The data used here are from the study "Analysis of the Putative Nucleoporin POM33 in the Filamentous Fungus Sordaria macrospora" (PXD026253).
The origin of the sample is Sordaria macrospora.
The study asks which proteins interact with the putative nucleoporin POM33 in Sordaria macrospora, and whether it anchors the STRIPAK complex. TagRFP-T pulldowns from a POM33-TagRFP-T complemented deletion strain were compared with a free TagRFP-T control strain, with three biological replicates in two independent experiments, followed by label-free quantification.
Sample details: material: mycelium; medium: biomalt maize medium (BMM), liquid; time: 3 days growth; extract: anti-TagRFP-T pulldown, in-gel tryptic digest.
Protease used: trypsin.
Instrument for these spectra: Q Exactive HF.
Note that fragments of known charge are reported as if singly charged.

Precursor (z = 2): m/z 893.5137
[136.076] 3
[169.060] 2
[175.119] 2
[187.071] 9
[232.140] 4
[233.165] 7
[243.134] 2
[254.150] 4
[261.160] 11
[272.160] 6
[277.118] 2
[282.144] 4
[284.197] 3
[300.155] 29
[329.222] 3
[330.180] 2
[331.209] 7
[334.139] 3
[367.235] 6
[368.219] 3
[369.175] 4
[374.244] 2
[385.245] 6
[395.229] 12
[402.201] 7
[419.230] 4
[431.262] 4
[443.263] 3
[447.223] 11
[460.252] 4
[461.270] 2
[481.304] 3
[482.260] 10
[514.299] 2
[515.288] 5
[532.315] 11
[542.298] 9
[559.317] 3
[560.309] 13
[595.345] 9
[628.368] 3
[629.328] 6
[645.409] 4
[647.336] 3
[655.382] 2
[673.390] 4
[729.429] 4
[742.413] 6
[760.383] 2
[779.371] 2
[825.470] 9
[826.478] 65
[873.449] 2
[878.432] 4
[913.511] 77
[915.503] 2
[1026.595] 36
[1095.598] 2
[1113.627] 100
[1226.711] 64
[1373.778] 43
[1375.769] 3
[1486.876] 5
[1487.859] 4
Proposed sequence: EGILFLSISPGLVEVGR (confidence 90%)
Chemical formula: C82H136N20O24; Intensity explained: 81%; Cleavages seen: 14 of 16; Protein: Short chain dehydrogenase (SMACR_01191, A0A8S8ZXZ9); Residues: 190-206; Order not shown by the fragments: E1-G2, G11-L12
Ions assigned:
[136.076] 3 = ?
[169.060] 2 = b2-H2O
[175.119] 2 = y1
[187.071] 9 = b2
[232.140] 4 = y2
[233.165] 7 = LF-CO internal
[243.134] 2 = ?
[254.150] 4 = ?
[261.160] 11 = LF internal
[272.160] 6 = a3
[277.118] 2 = ?
[282.144] 4 = b3-H2O
[284.197] 3 = GIL internal
[300.155] 29 = b3
[329.222] 3 = ?
[330.180] 2 = ?
[331.209] 7 = y3
[334.139] 3 = ?
[367.235] 6 = PGLV internal
[368.219] 3 = ?
[369.175] 4 = ?
[374.244] 2 = ILF internal
[385.245] 6 = ?
[395.229] 12 = b4-H2O
[402.201] 7 = ?
[419.230] 4 = ?
[431.262] 4 = ?
[443.263] 3 = ?
[447.223] 11 = ?
[460.252] 4 = y4
[461.270] 2 = ?
[481.304] 3 = ?
[482.260] 10 = ?
[514.299] 2 = ?
[515.288] 5 = ?
[532.315] 11 = a5
[542.298] 9 = b5-H2O
[559.317] 3 = y5
[560.309] 13 = b5
[595.345] 9 = PGLVEV internal
[628.368] 3 = ?
[629.328] 6 = ?
[645.409] 4 = ?
[647.336] 3 = ?
[655.382] 2 = b6-H2O
[673.390] 4 = b6
[729.429] 4 = y7
[742.413] 6 = b7-H2O
[760.383] 2 = ?
[779.371] 2 = ?
[825.470] 9 = ?
[826.478] 65 = y8
[873.449] 2 = ?
[878.432] 4 = ?
[913.511] 77 = y9
[915.503] 2 = ?
[1026.595] 36 = y10
[1095.598] 2 = ?
[1113.627] 100 = y11
[1226.711] 64 = y12
[1373.778] 43 = y13
[1375.769] 3 = ?
[1486.876] 5 = y14
[1487.859] 4 = ?